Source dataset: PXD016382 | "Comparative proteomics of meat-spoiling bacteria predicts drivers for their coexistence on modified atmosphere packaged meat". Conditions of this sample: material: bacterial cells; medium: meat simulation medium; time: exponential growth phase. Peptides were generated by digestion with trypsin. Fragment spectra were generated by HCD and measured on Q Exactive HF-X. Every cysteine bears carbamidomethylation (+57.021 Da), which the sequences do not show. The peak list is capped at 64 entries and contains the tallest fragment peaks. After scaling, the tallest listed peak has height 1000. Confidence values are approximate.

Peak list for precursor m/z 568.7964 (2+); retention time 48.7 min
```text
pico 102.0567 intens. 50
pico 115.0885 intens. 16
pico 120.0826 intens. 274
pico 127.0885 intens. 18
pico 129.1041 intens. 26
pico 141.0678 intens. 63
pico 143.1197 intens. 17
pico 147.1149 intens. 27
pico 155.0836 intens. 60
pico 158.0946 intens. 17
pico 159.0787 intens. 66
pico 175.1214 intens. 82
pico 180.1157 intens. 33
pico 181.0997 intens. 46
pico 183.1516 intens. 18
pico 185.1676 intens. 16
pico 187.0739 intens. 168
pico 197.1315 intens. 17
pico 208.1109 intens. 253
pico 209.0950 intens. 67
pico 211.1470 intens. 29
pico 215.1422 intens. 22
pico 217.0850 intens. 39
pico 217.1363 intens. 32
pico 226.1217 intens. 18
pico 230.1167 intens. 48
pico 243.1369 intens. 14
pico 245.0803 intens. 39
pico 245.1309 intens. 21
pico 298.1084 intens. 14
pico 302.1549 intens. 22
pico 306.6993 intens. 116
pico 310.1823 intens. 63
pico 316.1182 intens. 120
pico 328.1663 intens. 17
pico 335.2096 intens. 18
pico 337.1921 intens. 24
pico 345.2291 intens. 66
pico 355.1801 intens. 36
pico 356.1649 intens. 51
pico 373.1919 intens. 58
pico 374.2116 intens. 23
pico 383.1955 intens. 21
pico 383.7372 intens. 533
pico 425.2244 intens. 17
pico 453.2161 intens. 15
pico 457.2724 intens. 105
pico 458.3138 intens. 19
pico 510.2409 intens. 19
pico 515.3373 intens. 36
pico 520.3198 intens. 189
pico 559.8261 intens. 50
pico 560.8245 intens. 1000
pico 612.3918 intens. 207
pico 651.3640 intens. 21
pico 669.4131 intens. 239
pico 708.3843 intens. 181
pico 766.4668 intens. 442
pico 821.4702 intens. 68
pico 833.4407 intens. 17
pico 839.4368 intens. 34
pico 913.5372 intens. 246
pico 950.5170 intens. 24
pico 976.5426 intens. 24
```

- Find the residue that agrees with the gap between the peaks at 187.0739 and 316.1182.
  Subtraction gives 129.0443, which matches the residue mass of glutamate (E) (129.0426).

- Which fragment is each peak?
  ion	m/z
imm. E	102.0567
y(1)-H2O	129.1041
y(1)	147.1149
a(2)	159.0787
b(2)	187.0739
b(3)-H2O	298.1084
y(2)	310.1823
b(3)	316.1182
y(4)	520.3198
y(5)	651.3640
y(6)	708.3843
y(7)	821.4702
y(8)	950.5170

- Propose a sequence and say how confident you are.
  ADELGMPLYK (high, 99%)

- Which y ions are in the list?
  y1, y2, y4, y5, y6, y7 and y8.

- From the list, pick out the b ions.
  b2 and b3.